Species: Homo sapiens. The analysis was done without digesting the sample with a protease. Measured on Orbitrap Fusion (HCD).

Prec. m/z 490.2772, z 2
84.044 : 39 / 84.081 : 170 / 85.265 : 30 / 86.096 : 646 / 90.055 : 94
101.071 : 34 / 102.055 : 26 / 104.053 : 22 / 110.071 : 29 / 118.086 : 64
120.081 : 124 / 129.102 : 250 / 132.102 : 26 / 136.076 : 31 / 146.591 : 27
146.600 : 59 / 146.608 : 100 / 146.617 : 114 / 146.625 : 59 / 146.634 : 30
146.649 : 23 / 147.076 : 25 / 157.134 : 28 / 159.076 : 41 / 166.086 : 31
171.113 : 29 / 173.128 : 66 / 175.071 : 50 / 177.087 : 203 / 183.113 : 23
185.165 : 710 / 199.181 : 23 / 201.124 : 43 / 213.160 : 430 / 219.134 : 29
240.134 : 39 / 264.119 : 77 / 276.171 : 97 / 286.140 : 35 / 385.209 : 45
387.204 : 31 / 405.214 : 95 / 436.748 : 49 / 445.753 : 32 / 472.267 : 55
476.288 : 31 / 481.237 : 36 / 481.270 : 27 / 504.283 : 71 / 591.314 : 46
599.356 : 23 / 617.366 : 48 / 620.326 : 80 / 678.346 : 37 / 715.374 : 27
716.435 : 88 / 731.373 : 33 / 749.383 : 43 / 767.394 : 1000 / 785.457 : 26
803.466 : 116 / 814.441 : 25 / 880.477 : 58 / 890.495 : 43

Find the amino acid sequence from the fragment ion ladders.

Precursor at m/z 490.2772 and 2+, hence neutral mass 978.540 Da.

We read the y series from the C-terminus, starting from water plus a proton (19.018):
y1 90.055: +71.037 = A
y2 177.087: +87.032 = S
y3 264.119: +87.032 = S
y? 620.326: +356.207 = unidentified residues
y? 767.394: +147.068 = F
y? 880.477: +113.083 = L/I
From the last y ion up to MH+: 99.07 = V

For the b series, read from the N-terminus and start from a proton (1.007):
b2 213.160: +212.153 = maybe L/I + V; order not shown
b? 617.366: +404.206 = unidentified residues
b? 716.435: +99.069 = V
b? 803.466: +87.031 = S
b? 890.495: +87.029 = S
Final b -> MH+ less water: 71.04 = A

Across the two ladders, b 617.366 to the complement of y 620.326: 257.14 = maybe E + K, or R + T; order not shown

The steps fix VLF<257.14>VSSA, where a mass stands for residues that they leave open. Leu and Ile weigh the same, so both are written L.

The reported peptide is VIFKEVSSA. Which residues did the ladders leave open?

257.14 Da is KE, whose residues add up to 257.138.
Total: 978.539 Da calculated, 978.540 Da from the precursor.

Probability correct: 99%
Annotated peaks:
y1 90.055
y2 177.087
y3 264.119
y6 620.326
y7 767.394
y8 880.477
b2 213.160
b5 617.366
b6 716.435
b7 803.466
b8 890.495
b8++ 445.753
y2-H2O 159.076
y7-H2O 749.383
b5-H2O 599.356
b7-H2O 785.457
b8-H2O++ 436.748
a2 185.165
prec-H2O++ 481.270
internal-SS-CO 147.076
internal-SS 175.071
internal-FK 276.171
internal-FKE-H2O 387.204
internal-FKE 405.214
internal-FKEV 504.283
imm. E-H2O 84.044
imm. K-NH3 84.081
imm. L/I 86.096
imm. E 102.055
imm. F 120.081